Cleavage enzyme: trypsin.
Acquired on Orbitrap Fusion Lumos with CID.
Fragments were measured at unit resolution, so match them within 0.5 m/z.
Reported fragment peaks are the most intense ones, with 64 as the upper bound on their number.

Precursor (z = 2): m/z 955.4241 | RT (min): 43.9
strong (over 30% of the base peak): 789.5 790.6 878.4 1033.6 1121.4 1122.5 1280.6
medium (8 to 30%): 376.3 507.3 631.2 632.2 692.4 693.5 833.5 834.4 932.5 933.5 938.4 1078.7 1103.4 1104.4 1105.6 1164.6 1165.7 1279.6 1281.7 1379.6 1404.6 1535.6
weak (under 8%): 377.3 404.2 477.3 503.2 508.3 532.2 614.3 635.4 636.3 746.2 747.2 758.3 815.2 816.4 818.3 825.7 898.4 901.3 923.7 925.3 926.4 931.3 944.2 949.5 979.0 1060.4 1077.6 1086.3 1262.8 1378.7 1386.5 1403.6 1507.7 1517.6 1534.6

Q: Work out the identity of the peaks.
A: y1 376.3, y1 isotope 377.3, b3 404.2, y2 507.3, y2 isotope 508.3, b4 532.2, b5-NH3 614.3, b5 631.2, b5 isotope 632.2, y3 635.4, y4 692.4, y4 isotope 693.5, b6 746.2, y5 789.5, b7-H2O 815.2, b7 833.5, y6-NH3 932.5, y6-NH3 isotope 933.5, y6 949.5, y7-NH3 1060.4, y7 1077.6, b9-H2O 1103.4, b9-NH3 1104.4, b9-NH3 isotope 1105.6, b9 1121.4, y8 1164.6, y9 1279.6, y10 1378.7, b12-NH3 1386.5, b12 1403.6, b13-NH3 1517.6, b13 1534.6

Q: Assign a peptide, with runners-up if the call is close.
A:
#1 DQC[Carbamidomethyl]QVDSQC[Carbamidomethyl]PGQMK[TMT6plex] (0.99)

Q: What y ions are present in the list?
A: y1, y2, y3, y4, y5, y6, y7, y8, y9 and y10.

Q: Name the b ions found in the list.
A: b3, b4, b5, b6, b7, b9, b12 and b13.

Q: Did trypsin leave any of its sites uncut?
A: There are none.